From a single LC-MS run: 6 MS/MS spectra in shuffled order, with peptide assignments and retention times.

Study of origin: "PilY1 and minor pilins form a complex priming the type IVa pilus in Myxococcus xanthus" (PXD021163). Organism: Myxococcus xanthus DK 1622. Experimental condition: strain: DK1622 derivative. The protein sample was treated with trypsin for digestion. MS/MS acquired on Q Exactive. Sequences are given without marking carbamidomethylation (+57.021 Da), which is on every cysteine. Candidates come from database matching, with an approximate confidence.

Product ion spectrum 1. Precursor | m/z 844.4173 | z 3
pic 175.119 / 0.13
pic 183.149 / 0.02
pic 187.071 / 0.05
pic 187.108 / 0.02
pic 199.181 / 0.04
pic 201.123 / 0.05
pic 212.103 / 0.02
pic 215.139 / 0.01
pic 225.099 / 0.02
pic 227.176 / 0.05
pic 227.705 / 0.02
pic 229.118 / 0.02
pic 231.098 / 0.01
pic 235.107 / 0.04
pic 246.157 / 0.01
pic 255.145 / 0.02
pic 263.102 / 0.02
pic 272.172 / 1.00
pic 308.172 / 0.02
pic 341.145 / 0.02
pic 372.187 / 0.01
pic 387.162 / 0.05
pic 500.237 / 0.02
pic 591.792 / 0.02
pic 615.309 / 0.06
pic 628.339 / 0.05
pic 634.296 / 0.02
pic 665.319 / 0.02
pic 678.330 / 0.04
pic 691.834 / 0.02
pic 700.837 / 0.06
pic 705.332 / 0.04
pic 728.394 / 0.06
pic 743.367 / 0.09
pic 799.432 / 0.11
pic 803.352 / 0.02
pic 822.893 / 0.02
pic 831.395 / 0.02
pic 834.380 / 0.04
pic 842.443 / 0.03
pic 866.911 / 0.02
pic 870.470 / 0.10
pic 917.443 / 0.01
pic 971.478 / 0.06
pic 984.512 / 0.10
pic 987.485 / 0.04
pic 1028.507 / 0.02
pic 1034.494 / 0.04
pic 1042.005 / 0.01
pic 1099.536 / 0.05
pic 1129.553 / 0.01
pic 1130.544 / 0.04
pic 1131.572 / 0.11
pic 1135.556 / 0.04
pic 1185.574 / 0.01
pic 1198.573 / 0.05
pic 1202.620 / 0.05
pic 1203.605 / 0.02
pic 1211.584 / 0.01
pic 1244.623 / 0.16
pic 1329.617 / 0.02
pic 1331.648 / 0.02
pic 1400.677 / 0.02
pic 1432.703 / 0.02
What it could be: {"RDDLKDVEGATEAFNAALDLDPR": "99%"}
Peak annotations: {"175.119": "y1", "187.071": "EG internal", "201.123": "DL-CO internal", "229.118": "DL internal", "231.098": "TE internal", "255.145": "y2-NH3", "272.172": "y2", "372.187": "b6^2+", "387.162": "b3", "500.237": "b4", "591.792": "b11-H2O^2+", "615.309": "y5", "628.339": "b5", "665.319": "b12^2+", "691.834": "b13-H2O^2+", "700.837": "b13^2+", "728.394": "y6", "743.367": "b6", "799.432": "y7", "822.893": "b15-NH3^2+", "831.395": "b15^2+", "842.443": "b7", "866.911": "b16^2+", "870.470": "y8", "971.478": "b8", "984.512": "y9", "1028.507": "b9", "1099.536": "b10", "1130.544": "b21^2+", "1131.572": "y10", "1185.574": "y11-NH3", "1202.620": "y11", "1329.617": "b12", "1331.648": "y12", "1400.677": "b13", "1432.703": "y13"}
Eluted at 81.5 min

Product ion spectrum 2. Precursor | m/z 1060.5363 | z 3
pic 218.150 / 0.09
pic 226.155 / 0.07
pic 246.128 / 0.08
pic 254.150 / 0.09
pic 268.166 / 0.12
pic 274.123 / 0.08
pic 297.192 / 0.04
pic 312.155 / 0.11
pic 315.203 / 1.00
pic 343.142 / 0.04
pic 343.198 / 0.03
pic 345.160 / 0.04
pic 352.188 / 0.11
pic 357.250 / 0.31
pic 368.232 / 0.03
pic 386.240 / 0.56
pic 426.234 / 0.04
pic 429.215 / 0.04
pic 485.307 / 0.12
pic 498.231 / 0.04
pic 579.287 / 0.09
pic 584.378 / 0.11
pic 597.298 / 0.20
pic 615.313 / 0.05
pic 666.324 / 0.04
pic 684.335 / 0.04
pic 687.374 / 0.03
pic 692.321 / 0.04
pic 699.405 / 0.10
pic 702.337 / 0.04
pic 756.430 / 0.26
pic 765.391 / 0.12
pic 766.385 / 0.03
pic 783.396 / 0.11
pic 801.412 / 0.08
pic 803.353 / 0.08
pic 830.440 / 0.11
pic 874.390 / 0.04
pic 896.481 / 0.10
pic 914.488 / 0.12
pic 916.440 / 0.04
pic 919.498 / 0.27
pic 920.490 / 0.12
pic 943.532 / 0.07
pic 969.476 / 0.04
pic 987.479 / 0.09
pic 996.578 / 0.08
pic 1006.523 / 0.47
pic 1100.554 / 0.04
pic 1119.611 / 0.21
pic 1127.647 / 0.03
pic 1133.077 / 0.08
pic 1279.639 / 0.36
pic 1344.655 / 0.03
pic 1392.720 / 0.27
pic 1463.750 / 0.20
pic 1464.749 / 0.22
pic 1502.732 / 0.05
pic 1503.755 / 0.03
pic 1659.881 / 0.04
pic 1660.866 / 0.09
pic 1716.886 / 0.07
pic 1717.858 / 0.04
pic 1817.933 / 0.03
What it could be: {"AAQGTSVSVIADDFTGPVALCISYGDVVAPAK": "99%"}
Peak annotations: {"218.150": "y2", "246.128": "LC-CO internal", "254.150": "GPV internal", "268.166": "PVA internal", "274.123": "LC internal", "297.192": "y3-H2O", "315.203": "y3", "345.160": "ALC internal", "368.232": "y4-H2O", "386.240": "y4", "429.215": "b5", "485.307": "y5", "498.231": "b6-H2O", "584.378": "y6", "597.298": "b7-H2O", "615.313": "b7", "684.335": "b8-H2O", "699.405": "y7", "702.337": "b8", "756.430": "y8", "783.396": "b9-H2O", "801.412": "b9", "830.440": "y16^2+", "896.481": "b10-H2O", "914.488": "b10", "919.498": "y9", "1006.523": "y10", "1100.554": "b12", "1119.611": "y11", "1279.639": "y12", "1344.655": "b14-H2O", "1392.720": "y13", "1463.750": "y14", "1464.749": "y14 isotope", "1502.732": "b16-H2O", "1659.881": "y16", "1716.886": "y17", "1817.933": "y18"}
Eluted at 106.9 min

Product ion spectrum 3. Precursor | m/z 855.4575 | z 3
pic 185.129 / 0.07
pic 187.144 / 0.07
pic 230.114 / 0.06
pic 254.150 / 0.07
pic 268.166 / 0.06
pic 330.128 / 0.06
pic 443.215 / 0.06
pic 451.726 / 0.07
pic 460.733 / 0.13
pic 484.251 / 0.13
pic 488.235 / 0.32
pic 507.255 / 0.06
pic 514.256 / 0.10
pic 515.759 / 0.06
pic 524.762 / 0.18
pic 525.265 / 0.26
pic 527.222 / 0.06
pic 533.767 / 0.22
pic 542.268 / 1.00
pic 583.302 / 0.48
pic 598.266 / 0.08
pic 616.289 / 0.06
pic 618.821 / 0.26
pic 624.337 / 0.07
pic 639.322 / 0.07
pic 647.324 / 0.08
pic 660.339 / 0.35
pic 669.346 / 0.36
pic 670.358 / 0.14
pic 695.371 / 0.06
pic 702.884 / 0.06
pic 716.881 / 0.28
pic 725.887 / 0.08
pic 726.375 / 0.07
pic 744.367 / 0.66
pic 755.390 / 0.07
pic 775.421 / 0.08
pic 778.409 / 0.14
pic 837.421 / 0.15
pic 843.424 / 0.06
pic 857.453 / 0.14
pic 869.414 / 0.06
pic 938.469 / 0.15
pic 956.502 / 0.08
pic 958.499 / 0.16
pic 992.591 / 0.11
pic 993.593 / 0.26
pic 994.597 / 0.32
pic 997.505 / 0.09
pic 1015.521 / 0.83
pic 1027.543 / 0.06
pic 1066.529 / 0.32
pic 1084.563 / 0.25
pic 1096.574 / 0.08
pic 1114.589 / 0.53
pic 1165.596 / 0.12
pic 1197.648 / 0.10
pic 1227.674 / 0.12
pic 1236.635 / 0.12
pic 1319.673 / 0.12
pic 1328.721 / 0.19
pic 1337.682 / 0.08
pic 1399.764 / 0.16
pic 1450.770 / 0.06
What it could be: {"RAEGQPPTTQVATLVGTLPYHEAK": "99%"}
Peak annotations: {"230.114": "TQ internal", "460.733": "b9-H2O^2+", "484.251": "y4", "524.762": "b10-H2O^2+", "525.265": "PPTTQ internal", "527.222": "PYHE internal", "533.767": "b10^2+", "542.268": "b5", "583.302": "b11^2+", "598.266": "PYHEA internal", "618.821": "b12^2+", "624.337": "PPTTQV internal", "639.322": "b6", "660.339": "b13-H2O^2+", "669.346": "b13^2+", "716.881": "b14-H2O^2+", "725.887": "b14^2+", "744.367": "y6", "775.421": "b15^2+", "837.421": "b8", "857.453": "y7", "938.469": "b9", "958.499": "y8", "997.505": "y9-H2O", "1015.521": "y9", "1066.529": "b10", "1096.574": "y10-H2O", "1114.589": "y10", "1165.596": "b11", "1227.674": "y11", "1236.635": "b12", "1319.673": "b13-H2O", "1328.721": "y12", "1337.682": "b13", "1399.764": "y13", "1450.770": "b14"}
Further peaks fit a co-eluting peptide: ALEEALGALQVQPEDK (2+), giving b2 185.129, b4 443.215, y4 488.235, b8 755.390, y7 843.424, y8 956.502, y9 1027.543, y10 1084.563, y11 1197.648
Eluted at 65.2 min

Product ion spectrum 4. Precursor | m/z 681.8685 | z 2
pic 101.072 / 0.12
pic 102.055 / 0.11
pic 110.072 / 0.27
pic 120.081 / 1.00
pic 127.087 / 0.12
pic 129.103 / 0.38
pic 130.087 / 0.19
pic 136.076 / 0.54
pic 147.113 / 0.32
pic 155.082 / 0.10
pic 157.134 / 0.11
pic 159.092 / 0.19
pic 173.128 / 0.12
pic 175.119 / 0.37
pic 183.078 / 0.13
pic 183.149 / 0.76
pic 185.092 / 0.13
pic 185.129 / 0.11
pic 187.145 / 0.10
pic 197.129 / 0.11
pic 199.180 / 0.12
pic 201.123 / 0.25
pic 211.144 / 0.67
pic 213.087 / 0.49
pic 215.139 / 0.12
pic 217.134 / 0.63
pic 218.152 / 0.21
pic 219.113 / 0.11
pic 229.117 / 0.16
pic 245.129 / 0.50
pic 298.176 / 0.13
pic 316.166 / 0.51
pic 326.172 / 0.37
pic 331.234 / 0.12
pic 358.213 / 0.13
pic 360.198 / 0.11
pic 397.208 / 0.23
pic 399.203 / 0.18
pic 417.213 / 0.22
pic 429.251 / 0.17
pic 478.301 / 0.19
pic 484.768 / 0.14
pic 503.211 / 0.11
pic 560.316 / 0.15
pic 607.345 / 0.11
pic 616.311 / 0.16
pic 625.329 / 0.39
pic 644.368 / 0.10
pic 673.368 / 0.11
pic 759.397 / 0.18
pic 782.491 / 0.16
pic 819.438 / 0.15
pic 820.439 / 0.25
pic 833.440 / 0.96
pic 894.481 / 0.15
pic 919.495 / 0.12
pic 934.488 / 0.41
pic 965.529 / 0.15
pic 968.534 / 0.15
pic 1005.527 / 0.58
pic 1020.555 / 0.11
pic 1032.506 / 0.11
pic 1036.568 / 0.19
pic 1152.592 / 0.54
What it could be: {"LPFATPEEFLAK": "99%"}
Peak annotations: {"102.055": "imm E", "120.081": "imm F", "129.103": "y1-H2O", "130.087": "y1-NH3", "147.113": "y1", "157.134": "LA-CO internal", "183.149": "a2", "185.129": "LA internal", "201.123": "y2-NH3", "211.144": "b2", "217.134": "PF-CO internal", "218.152": "y2", "219.113": "FA internal", "245.129": "PF internal", "316.166": "PFA internal", "331.234": "y3", "358.213": "b3", "417.213": "PFAT internal", "429.251": "b4", "478.301": "y4", "503.211": "PEEF internal", "607.345": "y5", "625.329": "y11^2+", "833.440": "y7", "934.488": "y8", "1005.527": "y9", "1032.506": "b9", "1152.592": "y10"}
Eluted at 84.4 min

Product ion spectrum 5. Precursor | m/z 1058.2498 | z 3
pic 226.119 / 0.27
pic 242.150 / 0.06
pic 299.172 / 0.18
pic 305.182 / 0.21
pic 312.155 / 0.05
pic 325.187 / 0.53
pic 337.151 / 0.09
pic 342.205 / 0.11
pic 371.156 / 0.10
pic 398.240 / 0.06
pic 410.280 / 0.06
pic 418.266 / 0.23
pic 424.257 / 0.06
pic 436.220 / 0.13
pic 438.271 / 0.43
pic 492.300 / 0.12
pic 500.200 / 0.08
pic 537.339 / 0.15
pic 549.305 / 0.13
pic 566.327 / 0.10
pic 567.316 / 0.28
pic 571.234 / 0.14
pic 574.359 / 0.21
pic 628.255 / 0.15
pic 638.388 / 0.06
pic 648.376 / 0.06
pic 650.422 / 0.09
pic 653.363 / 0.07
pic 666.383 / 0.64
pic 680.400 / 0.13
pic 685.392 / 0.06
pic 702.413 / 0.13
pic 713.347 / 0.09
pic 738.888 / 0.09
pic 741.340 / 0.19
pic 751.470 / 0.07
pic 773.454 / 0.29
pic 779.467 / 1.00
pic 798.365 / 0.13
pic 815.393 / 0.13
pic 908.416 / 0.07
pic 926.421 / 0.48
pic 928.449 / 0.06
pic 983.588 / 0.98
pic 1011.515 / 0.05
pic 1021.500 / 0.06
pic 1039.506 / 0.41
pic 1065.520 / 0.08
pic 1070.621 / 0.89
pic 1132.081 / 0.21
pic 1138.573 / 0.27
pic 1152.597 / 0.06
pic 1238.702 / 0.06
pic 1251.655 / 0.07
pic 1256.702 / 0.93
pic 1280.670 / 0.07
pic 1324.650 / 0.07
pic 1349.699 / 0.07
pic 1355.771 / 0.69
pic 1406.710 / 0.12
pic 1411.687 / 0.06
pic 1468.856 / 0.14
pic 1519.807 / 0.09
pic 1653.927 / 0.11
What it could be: {"VIEPQVIPASDEAGLGQIVWSPIAQGVLTGK": "99%"}
Peak annotations: {"226.119": "PQ internal", "242.150": "QI internal", "299.172": "LGQ internal", "305.182": "y3", "325.187": "PQV internal", "342.205": "b3", "371.156": "PASD internal", "398.240": "GQIV internal", "418.266": "y4", "438.271": "PQVI internal", "492.300": "y10^2+", "500.200": "PASDE internal", "549.305": "b5-H2O", "566.327": "PIAQGV internal", "567.316": "b5", "571.234": "PASDEA internal", "574.359": "y6", "638.388": "a6", "648.376": "b6-H2O", "666.383": "b6", "685.392": "y7-NH3", "702.413": "y7", "751.470": "a7", "773.454": "y8", "779.467": "b7", "983.588": "y10", "1070.621": "y11", "1238.702": "y12-H2O", "1256.702": "y12", "1349.699": "b13", "1355.771": "y13", "1406.710": "b14", "1468.856": "y14", "1519.807": "b15", "1653.927": "y16"}
Eluted at 118.0 min

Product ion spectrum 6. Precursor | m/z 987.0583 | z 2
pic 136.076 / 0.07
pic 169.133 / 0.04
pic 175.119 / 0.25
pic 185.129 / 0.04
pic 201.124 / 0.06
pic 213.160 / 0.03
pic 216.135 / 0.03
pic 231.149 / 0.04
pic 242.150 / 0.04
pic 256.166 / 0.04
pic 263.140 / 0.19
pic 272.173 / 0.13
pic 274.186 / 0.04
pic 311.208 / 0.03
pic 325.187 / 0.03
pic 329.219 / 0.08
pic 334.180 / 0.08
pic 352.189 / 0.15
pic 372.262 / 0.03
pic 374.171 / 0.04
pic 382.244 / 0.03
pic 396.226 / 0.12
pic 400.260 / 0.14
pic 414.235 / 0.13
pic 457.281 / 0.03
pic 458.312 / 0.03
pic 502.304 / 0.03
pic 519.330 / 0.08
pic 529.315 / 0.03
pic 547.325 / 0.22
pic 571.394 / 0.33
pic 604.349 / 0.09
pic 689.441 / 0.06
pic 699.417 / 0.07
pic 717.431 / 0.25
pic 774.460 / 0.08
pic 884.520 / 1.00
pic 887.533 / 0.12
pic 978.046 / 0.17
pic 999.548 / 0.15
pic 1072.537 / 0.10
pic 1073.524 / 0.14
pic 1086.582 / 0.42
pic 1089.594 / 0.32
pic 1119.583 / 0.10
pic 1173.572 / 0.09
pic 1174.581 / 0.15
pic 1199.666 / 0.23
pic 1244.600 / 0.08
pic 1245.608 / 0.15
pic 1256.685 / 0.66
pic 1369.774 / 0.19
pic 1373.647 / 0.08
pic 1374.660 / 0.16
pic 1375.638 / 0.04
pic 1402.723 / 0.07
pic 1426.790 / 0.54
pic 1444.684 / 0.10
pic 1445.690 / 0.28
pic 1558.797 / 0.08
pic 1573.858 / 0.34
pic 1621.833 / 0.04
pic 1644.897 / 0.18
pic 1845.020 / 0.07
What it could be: {"KSLAFGLGLSDPTDLAIVR": "99%"}
Peak annotations: {"175.119": "y1", "185.129": "LA internal", "201.124": "SL internal", "213.160": "IV internal", "216.135": "b2", "274.186": "y2", "311.208": "b3-H2O", "329.219": "b3", "372.262": "a4", "382.244": "b4-H2O", "400.260": "b4", "458.312": "y4", "519.330": "a5", "529.315": "b5-H2O", "547.325": "b5", "571.394": "y5", "604.349": "b6", "699.417": "b7-H2O", "717.431": "b7", "884.520": "y8", "887.533": "b9", "978.046": "prec-H2O^2+", "999.548": "y9", "1086.582": "y10", "1089.594": "b11", "1199.666": "y11", "1256.685": "y12", "1369.774": "y13", "1402.723": "b14", "1426.790": "y14", "1573.858": "y15", "1644.897": "y16", "1845.020": "y18"}
Eluted at 88.2 min